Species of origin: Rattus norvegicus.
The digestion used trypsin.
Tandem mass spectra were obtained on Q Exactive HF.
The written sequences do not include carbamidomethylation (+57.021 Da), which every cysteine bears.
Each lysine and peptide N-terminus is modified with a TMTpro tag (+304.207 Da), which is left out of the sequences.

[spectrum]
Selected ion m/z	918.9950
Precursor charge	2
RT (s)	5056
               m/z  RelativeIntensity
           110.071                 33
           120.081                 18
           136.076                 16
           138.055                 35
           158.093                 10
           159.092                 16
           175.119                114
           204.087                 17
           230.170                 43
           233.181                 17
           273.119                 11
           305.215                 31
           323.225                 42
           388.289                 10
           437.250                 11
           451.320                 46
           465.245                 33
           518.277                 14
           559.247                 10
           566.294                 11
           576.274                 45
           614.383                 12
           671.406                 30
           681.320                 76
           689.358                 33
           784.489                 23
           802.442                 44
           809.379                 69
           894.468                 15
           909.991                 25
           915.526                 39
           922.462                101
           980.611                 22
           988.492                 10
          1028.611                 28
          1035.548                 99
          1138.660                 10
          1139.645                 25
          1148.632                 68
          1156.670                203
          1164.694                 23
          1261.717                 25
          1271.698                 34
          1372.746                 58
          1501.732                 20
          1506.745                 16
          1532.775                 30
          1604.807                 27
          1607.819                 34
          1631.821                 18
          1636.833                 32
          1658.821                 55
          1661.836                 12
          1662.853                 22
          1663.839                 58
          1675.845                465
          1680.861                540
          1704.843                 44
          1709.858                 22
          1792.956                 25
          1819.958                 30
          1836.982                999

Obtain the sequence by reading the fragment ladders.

The precursor is at m/z 918.9950, its charge is 2+, and its neutral mass is 1835.975 Da.

In the y series, reading runs from the C-terminus and begins at water plus a proton (19.018):
y1 175.119: +156.101 = R
y? 576.274: +401.155 = an unresolved gap
y? 689.358: +113.084 = L/I
y? 802.442: +113.084 = L/I
y? 915.526: +113.084 = L/I
y? 1028.611: +113.085 = L/I
y? 1156.670: +128.059 = Q
y? 1271.698: +115.028 = D
y? 1372.746: +101.048 = T
Remainder from the last y ion to MH+: 464.24 = C(+57.02) with the terminal +304.21

b series, reading in from the N-terminus, initial value a proton (1.007):
b1 465.245: +464.238 = C(+57.02) with the terminal +304.21
b2 566.294: +101.049 = T
b3 681.320: +115.026 = D
b4 809.379: +128.059 = Q
b5 922.462: +113.083 = L/I
b6 1035.548: +113.086 = L/I
b7 1148.632: +113.084 = L/I
b8 1261.717: +113.085 = L/I

These singly charged ions give only part of the sequence: CTDQLLLL{401.155}R. Each L may be isoleucine.

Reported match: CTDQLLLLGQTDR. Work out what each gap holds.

401.155 = GQTD (calculated 401.155)
Peptide mass: 1835.974 Da (calculated).

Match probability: 99%
What each peak is: [(158.09, "y1-NH3"), (175.12, "y1"), (273.12, "y2-NH3"), (305.22, "intact tag"), (437.25, "a1"), (465.25, "b1"), (559.25, "y5-NH3"), (566.29, "b2"), (576.27, "y5"), (681.32, "b3"), (689.36, "y6"), (802.44, "y7"), (809.38, "b4"), (894.47, "a5"), (909.99, "precursor-H2O 2+"), (915.53, "y8"), (922.46, "b5"), (1028.61, "y9"), (1035.55, "b6"), (1138.66, "y10-H2O"), (1139.65, "y10-NH3"), (1148.63, "b7"), (1156.67, "y10"), (1261.72, "b8"), (1271.70, "y11"), (1372.75, "y12"), (1836.98, "precursor")]